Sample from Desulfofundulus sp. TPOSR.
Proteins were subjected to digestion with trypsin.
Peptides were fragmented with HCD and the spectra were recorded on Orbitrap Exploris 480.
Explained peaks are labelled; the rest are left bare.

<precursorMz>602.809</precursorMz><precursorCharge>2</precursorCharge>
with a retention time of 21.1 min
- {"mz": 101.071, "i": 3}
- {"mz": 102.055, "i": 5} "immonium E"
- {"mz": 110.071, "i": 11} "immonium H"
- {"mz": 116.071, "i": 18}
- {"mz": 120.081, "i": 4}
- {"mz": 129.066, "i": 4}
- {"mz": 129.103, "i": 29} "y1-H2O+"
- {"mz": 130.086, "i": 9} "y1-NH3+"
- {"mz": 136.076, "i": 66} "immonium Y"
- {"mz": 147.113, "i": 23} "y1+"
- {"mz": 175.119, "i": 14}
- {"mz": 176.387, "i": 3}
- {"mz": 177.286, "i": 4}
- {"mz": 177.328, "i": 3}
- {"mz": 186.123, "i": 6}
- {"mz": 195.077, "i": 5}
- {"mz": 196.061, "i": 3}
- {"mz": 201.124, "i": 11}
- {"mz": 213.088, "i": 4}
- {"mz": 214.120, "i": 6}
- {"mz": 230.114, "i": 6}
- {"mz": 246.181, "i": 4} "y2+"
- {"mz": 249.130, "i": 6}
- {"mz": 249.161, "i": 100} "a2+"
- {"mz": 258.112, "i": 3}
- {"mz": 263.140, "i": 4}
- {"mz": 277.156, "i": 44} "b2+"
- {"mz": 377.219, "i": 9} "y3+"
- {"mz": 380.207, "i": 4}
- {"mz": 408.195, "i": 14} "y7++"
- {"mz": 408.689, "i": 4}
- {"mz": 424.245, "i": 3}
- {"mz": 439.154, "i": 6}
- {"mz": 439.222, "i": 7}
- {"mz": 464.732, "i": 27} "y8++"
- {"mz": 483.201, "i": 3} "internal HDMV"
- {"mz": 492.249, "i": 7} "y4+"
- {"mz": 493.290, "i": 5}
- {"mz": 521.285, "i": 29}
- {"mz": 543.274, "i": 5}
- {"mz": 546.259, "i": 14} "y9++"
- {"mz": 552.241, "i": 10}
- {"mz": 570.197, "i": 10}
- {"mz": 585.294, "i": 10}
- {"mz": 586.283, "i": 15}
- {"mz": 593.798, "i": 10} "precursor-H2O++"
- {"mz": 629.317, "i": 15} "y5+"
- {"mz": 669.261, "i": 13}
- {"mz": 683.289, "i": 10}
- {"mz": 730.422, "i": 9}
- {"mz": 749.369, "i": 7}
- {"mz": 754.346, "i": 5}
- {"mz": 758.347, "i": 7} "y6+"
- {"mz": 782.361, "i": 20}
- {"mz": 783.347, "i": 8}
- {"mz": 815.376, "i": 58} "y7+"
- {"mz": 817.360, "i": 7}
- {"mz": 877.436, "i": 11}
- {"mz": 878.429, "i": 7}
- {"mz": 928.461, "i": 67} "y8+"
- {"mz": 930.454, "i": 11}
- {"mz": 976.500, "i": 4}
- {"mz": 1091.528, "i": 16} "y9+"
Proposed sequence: LYLGEHDMVK (0.99)
Elemental formula: C54H85N13O16S; Bond coverage: 9 of 9; Measured neutral mass: 1203.603 Da; Stretches of unproven order: none